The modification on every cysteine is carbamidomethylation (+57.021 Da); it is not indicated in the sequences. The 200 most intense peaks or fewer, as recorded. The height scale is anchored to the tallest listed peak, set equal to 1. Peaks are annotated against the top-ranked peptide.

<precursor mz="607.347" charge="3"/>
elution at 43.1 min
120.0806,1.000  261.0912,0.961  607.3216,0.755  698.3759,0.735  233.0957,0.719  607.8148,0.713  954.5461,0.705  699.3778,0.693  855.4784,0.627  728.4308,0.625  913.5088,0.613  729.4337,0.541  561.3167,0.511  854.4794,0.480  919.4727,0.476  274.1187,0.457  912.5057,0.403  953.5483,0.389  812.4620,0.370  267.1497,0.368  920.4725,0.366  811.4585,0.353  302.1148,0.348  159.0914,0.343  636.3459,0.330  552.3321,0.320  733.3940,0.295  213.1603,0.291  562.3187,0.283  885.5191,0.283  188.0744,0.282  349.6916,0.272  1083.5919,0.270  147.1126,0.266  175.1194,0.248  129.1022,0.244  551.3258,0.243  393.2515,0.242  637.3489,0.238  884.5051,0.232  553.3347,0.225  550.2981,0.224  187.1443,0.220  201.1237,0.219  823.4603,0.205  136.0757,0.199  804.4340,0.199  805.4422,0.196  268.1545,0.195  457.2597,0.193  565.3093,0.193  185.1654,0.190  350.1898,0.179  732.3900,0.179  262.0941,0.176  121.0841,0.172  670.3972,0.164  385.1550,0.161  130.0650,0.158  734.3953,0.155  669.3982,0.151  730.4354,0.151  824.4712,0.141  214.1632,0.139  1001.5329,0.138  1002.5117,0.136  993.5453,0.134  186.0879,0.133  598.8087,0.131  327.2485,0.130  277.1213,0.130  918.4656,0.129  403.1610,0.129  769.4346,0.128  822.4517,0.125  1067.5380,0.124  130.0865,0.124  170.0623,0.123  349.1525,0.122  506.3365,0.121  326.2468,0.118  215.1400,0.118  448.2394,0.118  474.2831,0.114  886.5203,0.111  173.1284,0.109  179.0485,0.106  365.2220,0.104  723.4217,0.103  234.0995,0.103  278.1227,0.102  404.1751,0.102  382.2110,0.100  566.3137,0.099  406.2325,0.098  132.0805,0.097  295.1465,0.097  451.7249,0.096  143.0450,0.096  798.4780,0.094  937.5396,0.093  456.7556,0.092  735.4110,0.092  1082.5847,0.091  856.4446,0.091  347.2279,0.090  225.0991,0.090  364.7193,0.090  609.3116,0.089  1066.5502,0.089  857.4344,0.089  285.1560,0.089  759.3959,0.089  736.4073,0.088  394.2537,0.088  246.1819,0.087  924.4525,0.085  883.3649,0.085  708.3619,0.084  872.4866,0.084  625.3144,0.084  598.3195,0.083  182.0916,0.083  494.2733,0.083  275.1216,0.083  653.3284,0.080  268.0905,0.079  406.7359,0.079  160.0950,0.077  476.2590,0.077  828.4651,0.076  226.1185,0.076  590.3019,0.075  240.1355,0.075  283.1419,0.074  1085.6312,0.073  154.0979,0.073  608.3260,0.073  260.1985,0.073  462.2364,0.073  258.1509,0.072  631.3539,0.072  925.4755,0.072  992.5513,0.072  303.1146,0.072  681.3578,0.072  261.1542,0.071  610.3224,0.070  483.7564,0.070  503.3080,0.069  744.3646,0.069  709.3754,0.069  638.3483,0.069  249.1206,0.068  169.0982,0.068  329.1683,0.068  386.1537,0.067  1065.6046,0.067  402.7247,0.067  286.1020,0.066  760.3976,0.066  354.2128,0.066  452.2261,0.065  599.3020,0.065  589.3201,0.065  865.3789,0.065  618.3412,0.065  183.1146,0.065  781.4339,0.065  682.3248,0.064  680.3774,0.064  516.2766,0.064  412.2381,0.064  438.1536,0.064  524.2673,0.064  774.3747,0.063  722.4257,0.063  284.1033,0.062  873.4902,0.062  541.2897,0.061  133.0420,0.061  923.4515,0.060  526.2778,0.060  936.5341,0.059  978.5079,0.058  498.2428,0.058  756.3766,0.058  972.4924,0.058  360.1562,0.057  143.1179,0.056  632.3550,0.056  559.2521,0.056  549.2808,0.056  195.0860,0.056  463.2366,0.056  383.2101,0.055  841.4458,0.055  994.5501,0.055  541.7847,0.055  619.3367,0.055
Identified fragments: none made
First choice: unassigned

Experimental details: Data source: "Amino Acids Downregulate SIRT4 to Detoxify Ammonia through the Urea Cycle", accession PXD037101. The sample derives from Mus musculus. The study asks how amino acids regulate ammonia removal and shows that SIRT4 removes lysine carbamylation from ornithine transcarbamylase (OTC K307) to inactivate it. These two runs are carbamyl-lysine-enriched peptide analyses of mouse liver, used to screen for carbamylated proteins. Conditions of this sample: material: liver; extract: carbamyl-lysine peptide immunoenrichment. Proteins were proteolysed with trypsin. Peptides were fragmented with HCD and the spectra were recorded on Orbitrap Fusion Lumos.